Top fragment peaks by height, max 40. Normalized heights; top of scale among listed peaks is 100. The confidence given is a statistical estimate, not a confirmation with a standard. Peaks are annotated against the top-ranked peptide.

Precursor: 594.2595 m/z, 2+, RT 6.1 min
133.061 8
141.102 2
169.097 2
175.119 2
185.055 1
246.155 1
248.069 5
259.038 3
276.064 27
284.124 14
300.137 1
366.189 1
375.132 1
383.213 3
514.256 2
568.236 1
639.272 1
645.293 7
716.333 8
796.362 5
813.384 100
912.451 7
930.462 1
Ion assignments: 175.119 = y1, 246.155 = y2, 383.213 = y3, 514.256 = y4, 645.293 = y5, 716.333 = y6, 813.384 = y7, 912.451 = y8, 276.064 = b2, 375.132 = b3, 366.189 = y3-NH3, 796.362 = y7-NH3, 248.069 = a2, 141.102 = internal PA-CO, 169.097 = internal PA, 300.137 = internal PAM, 568.236 = internal PAMMH, 639.272 = internal PAMMHA
Peptide: DC(cam)VPAMMHAR (confidence 0.99)
PTMs: carbamidomethylation on C2 | Calculated mass: 1186.5046 Da | Explained intensity: 87% | Bonds covered: 8 of 9 | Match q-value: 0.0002 | Stretches of unproven order: D1-C2

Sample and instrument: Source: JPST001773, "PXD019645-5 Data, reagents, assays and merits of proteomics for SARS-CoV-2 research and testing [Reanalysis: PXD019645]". Digestion protease: trypsin. Instrument for these spectra: Orbitrap Fusion Lumos.